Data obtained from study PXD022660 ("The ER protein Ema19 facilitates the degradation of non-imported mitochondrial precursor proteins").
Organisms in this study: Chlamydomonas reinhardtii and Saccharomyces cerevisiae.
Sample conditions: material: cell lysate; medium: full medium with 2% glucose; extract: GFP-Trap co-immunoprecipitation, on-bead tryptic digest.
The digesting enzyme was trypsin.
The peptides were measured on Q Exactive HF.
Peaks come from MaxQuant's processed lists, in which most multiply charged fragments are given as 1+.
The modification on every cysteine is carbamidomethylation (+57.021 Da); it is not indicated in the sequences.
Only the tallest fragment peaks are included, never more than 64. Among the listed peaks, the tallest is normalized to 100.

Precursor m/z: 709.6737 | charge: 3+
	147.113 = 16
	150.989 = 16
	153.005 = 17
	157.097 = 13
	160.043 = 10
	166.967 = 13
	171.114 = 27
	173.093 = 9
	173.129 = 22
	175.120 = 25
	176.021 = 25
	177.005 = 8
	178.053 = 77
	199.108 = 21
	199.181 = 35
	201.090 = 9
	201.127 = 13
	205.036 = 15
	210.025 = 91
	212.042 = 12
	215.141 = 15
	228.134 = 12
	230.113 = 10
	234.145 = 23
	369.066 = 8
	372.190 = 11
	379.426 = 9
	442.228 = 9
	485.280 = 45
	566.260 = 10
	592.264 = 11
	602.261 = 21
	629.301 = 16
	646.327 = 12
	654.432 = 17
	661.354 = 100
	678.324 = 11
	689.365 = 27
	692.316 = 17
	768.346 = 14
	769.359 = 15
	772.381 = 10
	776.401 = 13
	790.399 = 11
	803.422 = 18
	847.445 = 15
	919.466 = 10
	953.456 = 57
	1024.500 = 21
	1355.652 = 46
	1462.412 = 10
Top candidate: GLPTTAACPSFAYEPSKDSK
P(correct): 0.90
PTMs: only the fixed ones | Formula: C93H143N23O32S | Error: +0.1 ppm | Explained intensity: 33% | Backbone bonds with an ion: 8 of 19 | Source protein: Urea amidolyase (DUR1,2, P32528) | Location: 94-113 | Residues the ladder does not order: G1-L2, P3-C8, P9-F11, P15-D18
Fragment assignments:
ion	m/z
y1	147.113
b2	171.114
y2	234.145
int. EPSK	442.228
int. PSFAY	566.260
int. PTTAAC	602.261
y6	661.354
y12++	678.324
b8	772.381
y7	790.399
y8	953.456
y9	1024.500
y12	1355.652